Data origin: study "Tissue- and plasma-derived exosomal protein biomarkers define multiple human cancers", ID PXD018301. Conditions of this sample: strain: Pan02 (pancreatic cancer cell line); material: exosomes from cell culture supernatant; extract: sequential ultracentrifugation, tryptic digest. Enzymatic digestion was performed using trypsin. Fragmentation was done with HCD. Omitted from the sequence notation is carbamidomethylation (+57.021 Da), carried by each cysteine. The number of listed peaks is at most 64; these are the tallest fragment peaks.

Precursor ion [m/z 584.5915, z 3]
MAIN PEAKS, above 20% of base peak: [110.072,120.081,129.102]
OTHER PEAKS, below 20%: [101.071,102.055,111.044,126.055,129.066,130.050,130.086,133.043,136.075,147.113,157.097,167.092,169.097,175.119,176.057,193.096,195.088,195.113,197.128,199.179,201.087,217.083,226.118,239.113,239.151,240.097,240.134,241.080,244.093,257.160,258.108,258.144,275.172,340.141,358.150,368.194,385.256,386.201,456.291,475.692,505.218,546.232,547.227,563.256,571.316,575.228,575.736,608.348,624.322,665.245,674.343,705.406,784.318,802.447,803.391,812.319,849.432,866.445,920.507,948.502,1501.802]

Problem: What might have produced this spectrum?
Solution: HGYFCFHEAAEQQK
Confidence: 99%

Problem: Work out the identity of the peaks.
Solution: 110.072 imm H; 129.102 y1-H2O; 120.081 imm F; 101.071 imm Q; 130.086 y1-NH3; 195.088 b2; 147.113 y1; 136.075 imm Y; 258.144 y2-NH3; 812.319 b6; 102.055 imm E; 358.150 b3; 257.160 y2-H2O; 167.092 a2; 674.343 y6; 240.097 internal-EQ-H2O; 133.043 imm C(cam); 386.201 y3-NH3; 258.108 internal-EQ; 201.087 internal-EA; 505.218 b4; 784.318 a6; 575.228 b9++; 803.391 y7; 340.141 b3-H2O; 665.245 b5; 275.172 y2

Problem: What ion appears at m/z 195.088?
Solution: m/z: 195.088 | Ion: b2 | Description: the first 2 residues (HG), charge 1+

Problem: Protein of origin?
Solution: Protein Niban 1 (Niban1, Q3UW53, Mus musculus), residues 172 to 185.

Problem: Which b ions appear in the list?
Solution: b2, b3, b4, b5, b6 and b9.